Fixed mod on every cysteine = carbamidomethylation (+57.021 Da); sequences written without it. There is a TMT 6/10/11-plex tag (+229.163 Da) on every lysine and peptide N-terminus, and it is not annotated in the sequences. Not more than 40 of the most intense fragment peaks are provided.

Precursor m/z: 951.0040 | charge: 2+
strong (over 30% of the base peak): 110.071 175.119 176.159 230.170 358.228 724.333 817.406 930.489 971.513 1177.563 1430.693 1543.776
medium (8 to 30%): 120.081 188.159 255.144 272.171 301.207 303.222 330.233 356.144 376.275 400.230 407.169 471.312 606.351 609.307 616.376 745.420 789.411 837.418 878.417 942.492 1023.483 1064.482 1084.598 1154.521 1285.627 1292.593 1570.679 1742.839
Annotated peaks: 175.119 y1; 230.170 intact tag; 330.233 a1; 356.144 int(PEE); 358.228 b1; 471.312 b2; 616.376 y5; 745.420 y6; 789.411 a5; 817.406 b5; 930.489 b6; 942.492 parent-NH3^2; 971.513 y8; 1084.598 y9; 1285.627 b9; 1430.693 y12; 1543.776 y13
Proposed peptide: QIGCEIPEEIQSLR 0.99
Mods: only the fixed ones
Molecular formula: C78[13C]4H138N21[15N]O27S
Calculated monoisotopic mass: 1899.9927 Da
Share of listed intensity explained: 56%
Cleavages seen: 7 of 13
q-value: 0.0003
Protein: Coiled-coil domain-containing protein 22 homolog (v1g180167, A7RNG8)
Neutral mass: 1899.993 Da

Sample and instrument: This one is from Nematostella vectensis. Conditions of this sample: material: decellularized mesoglea (extracellular matrix). Enzyme used for proteolysis: trypsin. What were the spectra measured on? Q Exactive.